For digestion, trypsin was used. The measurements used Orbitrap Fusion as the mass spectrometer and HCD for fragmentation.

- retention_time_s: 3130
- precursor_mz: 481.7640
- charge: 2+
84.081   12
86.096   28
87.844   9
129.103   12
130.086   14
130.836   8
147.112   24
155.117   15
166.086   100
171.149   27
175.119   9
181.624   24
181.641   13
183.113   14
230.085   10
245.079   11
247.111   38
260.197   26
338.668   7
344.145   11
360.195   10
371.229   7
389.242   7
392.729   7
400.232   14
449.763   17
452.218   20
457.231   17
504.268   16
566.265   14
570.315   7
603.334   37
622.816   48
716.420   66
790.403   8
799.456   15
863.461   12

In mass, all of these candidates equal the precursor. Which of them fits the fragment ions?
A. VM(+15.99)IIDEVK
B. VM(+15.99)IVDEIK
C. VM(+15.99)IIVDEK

VM(+15.99)IVDEIK, choice B. Matching b and y ions: 6 for A, 9 for B and 6 for C.

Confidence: 0.99
Peaks accounted for: 716.420 = y6, 247.111 = b2, 603.334 = y5, 86.096 = immonium L/I, 260.197 = y2, 147.112 = y1, 449.763 = p-CH4SO++, 457.231 = int(IVDE), 504.268 = y4, 799.456 = y7-CH4SO, 130.086 = y1-NH3, 183.113 = b2-CH4SO, 84.081 = immonium K-NH3, 129.103 = y1-H2O, 863.461 = y7, 344.145 = int(VDE), 360.195 = b3, 371.229 = y3-H2O, 389.242 = y3